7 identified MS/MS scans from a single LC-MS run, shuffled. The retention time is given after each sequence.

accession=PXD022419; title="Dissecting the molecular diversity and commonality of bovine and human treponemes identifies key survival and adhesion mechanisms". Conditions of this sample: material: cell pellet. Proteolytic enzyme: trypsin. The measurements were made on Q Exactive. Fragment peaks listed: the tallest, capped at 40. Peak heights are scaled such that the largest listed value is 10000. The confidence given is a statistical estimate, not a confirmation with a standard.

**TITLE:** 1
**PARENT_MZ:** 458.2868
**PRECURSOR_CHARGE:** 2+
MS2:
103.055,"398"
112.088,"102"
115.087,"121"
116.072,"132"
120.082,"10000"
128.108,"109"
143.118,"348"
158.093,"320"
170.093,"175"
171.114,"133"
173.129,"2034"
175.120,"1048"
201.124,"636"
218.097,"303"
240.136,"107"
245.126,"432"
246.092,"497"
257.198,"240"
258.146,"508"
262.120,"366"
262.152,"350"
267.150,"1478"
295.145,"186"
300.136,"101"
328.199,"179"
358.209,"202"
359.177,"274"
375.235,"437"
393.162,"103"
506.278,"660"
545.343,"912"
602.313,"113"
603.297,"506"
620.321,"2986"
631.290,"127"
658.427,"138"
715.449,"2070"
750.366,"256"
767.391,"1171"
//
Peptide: SLGISLGIR (0.99)
Assigned peaks: 175.120 [y1], 545.343 [y5], 658.427 [y6], 715.449 [y7], 201.124 [b2], 258.146 [b3], 158.093 [y1-17], 328.199 [y3-17], 240.136 [b3-18], 173.129 [a2], 112.088 [immonium R-17]
Further peaks fit a co-eluting peptide: FFNMLSR, charge 2, m/z 457.73; its peaks: 262.152 [y2], 295.145 [b2], 375.235 [y3], 506.278 [y4], 620.321 [y5], 767.391 [y6]
Recorded at 51.6 min

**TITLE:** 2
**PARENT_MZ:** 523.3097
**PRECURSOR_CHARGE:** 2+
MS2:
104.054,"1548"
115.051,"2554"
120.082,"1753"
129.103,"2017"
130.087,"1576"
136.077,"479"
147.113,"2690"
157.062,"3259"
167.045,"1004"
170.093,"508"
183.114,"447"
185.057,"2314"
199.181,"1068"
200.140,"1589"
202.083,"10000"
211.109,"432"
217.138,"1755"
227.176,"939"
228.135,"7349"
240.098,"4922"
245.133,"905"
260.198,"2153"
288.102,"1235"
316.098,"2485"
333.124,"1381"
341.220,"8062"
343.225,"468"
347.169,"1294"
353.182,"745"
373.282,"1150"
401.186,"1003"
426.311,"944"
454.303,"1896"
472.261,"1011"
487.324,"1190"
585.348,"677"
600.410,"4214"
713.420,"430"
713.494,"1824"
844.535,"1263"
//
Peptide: SNMILNLIK (0.99)
Assigned peaks: 147.113 [y1], 260.198 [y2], 373.282 [y3], 487.324 [y4], 600.410 [y5], 713.494 [y6], 844.535 [y7], 202.083 [b2], 333.124 [b3], 129.103 [y1-18], 130.087 [y1-17], 185.057 [b2-17], 316.098 [b3-17], 199.181 [internal IL-28], 200.140 [internal LN-28], 217.138 [internal MI-28], 227.176 [internal IL], 228.135 [internal LN], 245.133 [internal MI], 341.220 [internal ILN], 454.303 [internal ILNL], 472.261 [internal NMIL], 104.054 [immonium M]
Recorded at 59.8 min

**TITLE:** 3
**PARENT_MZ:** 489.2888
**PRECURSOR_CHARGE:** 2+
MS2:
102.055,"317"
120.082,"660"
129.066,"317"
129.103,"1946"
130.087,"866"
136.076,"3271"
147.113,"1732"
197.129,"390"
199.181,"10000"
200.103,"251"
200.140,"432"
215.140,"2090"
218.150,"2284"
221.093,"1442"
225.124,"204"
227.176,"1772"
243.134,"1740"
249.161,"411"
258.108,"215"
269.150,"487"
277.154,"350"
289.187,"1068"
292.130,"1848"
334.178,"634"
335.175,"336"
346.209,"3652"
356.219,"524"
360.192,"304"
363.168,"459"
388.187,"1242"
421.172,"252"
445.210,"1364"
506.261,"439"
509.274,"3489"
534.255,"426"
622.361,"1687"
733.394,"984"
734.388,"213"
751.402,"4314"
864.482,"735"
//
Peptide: LIELYGAAK (0.99)
Assigned peaks: 147.113 [y1], 218.150 [y2], 289.187 [y3], 346.209 [y4], 509.274 [y5], 622.361 [y6], 751.402 [y7], 864.482 [y8], 227.176 [b2], 356.219 [b3], 129.103 [y1-18], 130.087 [y1-17], 200.140 [y2-18], 733.394 [y7-18], 199.181 [a2], 129.066 [internal GA], 200.103 [internal GAA], 215.140 [internal IE-28], 221.093 [internal YG], 225.124 [internal IE-18], 243.134 [internal IE], 249.161 [internal LY-28], 277.154 [internal LY], 292.130 [internal YGA], 334.178 [internal LYG], 363.168 [internal YGAA], 102.055 [immonium E], 136.076 [immonium Y]
Recorded at 43.0 min

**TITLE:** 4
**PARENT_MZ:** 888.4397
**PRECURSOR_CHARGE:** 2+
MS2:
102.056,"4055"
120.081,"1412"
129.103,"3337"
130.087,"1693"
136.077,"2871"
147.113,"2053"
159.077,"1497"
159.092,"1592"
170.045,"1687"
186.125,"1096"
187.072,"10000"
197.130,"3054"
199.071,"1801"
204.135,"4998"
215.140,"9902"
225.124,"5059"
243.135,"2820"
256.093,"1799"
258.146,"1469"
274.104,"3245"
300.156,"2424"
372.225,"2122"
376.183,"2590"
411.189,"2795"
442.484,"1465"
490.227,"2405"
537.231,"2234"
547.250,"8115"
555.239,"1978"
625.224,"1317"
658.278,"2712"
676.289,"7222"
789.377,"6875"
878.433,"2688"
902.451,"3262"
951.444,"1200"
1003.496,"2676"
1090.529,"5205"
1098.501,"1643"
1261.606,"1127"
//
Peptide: ELGESGLSTIIEGNGDGK (0.99)
Assigned peaks: 147.113 [y1], 204.135 [y2], 376.183 [y4], 490.227 [y5], 547.250 [y6], 676.289 [y7], 789.377 [y8], 902.451 [y9], 1003.496 [y10], 1090.529 [y11], 243.135 [b2], 300.156 [b3], 129.103 [y1-18], 130.087 [y1-17], 186.125 [y2-18], 658.278 [y7-18], 225.124 [b2-18], 411.189 [b4-18], 555.239 [b6-18], 102.056 [a1], 215.140 [a2], 159.077 [internal GE-28], 187.072 [internal GE], 256.093 [internal GES-18], 258.146 [internal SGL], 274.104 [internal GES]
Recorded at 54.8 min

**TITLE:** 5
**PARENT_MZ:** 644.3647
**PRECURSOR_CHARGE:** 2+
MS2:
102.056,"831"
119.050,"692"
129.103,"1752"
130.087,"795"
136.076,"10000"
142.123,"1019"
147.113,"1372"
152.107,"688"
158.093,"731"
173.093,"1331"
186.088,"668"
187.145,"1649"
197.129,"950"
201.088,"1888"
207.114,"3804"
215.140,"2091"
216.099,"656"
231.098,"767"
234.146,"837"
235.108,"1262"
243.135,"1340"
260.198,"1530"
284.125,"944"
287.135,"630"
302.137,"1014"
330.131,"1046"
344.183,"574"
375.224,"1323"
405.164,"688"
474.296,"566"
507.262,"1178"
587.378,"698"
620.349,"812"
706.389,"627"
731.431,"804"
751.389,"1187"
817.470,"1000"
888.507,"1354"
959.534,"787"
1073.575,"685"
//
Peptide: LTNAATELVDLK (0.99)
Assigned peaks: 147.113 [y1], 260.198 [y2], 375.224 [y3], 474.296 [y4], 587.378 [y5], 817.470 [y7], 888.507 [y8], 959.534 [y9], 1073.575 [y10], 215.140 [b2], 129.103 [y1-18], 130.087 [y1-17], 197.129 [b2-18], 187.145 [a2], 284.125 [internal ATE-18], 287.135 [internal TNA], 302.137 [internal ATE], 344.183 [internal TEL], 102.056 [immonium E]
Recorded at 50.5 min

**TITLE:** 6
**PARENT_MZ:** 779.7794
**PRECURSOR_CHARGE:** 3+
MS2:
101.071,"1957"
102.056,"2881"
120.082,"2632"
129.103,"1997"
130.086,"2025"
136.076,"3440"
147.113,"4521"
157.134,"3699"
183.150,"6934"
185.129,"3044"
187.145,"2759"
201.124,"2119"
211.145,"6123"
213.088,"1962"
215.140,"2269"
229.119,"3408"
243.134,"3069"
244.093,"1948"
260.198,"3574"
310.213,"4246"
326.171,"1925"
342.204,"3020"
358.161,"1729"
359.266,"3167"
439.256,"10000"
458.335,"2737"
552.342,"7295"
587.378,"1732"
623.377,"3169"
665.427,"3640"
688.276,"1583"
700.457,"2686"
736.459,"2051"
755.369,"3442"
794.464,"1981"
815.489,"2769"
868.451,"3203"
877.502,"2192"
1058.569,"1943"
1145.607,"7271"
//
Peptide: IAPIVEILETLSDQDLEVVLK (0.99)
Assigned peaks: 147.113 [y1], 260.198 [y2], 359.266 [y3], 458.335 [y4], 587.378 [y5], 700.457 [y6], 815.489 [y7], 1058.569 [y9], 1145.607 [y10], 185.129 [b2], 623.377 [b6], 736.459 [b7], 129.103 [y1-18], 130.086 [y1-17], 157.134 [a2], 310.213 [internal PIV], 342.204 [internal IVE], 358.161 [internal DLE], 439.256 [internal PIVE], 552.342 [internal PIVEI], 665.427 [internal PIVEIL], 101.071 [immonium Q], 102.056 [immonium E]
Recorded at 99.0 min

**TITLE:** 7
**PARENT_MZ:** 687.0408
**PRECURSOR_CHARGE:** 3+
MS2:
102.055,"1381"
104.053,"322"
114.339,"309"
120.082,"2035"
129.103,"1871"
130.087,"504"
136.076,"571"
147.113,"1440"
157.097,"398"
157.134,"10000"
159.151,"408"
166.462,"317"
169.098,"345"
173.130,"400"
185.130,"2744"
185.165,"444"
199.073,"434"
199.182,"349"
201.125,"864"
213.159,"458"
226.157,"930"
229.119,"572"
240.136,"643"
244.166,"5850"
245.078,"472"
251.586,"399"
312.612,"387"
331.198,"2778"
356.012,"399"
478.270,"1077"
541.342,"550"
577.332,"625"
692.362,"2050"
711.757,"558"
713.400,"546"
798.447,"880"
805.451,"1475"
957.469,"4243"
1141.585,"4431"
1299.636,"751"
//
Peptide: AISLREQVEDIIDVFSPK (0.99)
Assigned peaks: 147.113 [y1], 244.166 [y2], 331.198 [y3], 478.270 [y4], 577.332 [y5], 692.362 [y6], 805.451 [y7], 185.130 [b2], 541.342 [b5], 798.447 [b7], 1141.585 [b10], 129.103 [y1-18], 130.087 [y1-17], 226.157 [y2-18], 157.097 [y3-18^2], 157.134 [a2], 173.130 [internal IS-28], 201.125 [internal IS], 229.119 [internal VE], 245.078 [internal ED], 102.055 [immonium E], 120.082 [immonium F]
Recorded at 86.7 min